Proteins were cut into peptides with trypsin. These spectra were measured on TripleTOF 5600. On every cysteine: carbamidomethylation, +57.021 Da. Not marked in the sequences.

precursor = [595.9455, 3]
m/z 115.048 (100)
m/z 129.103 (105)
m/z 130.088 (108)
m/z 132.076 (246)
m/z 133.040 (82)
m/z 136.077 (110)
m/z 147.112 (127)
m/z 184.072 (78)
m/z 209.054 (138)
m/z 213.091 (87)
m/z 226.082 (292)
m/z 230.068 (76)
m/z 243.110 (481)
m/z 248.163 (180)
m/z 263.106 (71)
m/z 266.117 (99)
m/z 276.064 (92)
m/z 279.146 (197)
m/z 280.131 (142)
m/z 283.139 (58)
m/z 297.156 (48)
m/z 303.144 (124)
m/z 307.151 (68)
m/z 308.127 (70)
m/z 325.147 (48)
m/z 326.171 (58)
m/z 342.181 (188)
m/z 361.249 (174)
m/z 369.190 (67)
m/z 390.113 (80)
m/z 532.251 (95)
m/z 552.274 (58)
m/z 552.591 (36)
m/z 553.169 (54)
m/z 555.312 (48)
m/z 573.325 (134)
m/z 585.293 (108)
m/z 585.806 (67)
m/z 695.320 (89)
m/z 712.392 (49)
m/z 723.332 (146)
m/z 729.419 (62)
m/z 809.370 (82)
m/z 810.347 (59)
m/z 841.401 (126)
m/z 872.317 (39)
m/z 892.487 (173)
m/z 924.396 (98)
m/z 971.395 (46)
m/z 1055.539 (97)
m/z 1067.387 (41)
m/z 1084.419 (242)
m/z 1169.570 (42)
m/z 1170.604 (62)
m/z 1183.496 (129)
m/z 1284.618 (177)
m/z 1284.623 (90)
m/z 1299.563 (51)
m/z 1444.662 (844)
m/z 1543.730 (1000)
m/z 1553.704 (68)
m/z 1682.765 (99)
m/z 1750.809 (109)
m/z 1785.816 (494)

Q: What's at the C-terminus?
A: It is lysine (K).

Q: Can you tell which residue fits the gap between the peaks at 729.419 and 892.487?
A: The spacing of 163.068 matches tyrosine (Y), whose residue mass is 163.063.

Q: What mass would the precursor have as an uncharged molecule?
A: First m/z − 1.00728, then × 3: 1784.815 Da.

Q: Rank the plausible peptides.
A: NQVCDNYYRPDLTK
Estimated confidence: 99%

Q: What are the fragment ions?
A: [(147.112, "y1"), (248.163, "y2"), (361.249, "y3"), (573.325, "y5"), (729.419, "y6"), (892.487, "y7"), (1055.539, "y8"), (585.293, "y9++"), (1284.623, "y10"), (1444.662, "y11"), (1543.730, "y12"), (243.110, "b2"), (342.181, "b3"), (129.103, "y1-H2O"), (130.088, "y1-NH3"), (555.312, "y5-H2O"), (712.392, "y6-NH3"), (226.082, "b2-NH3"), (325.147, "b3-NH3"), (1785.816, "parent"), (276.064, "internal CD"), (326.171, "internal PDL"), (369.190, "internal RPD"), (532.251, "internal YRPD"), (553.169, "internal CDNY"), (136.077, "immonium Y")]

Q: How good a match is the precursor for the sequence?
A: Since the calculated m/z is 595.9457, the error works out to -0.3 ppm.

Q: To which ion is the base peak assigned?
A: At m/z 1543.730 the ion is y12, which denotes the last 12 residues (VCDNYYRPDLTK), charge 1+.

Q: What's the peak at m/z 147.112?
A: mz=147.112; ion=y1; description=the last residue (K), charge 1+

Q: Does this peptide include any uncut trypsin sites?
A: No site was missed.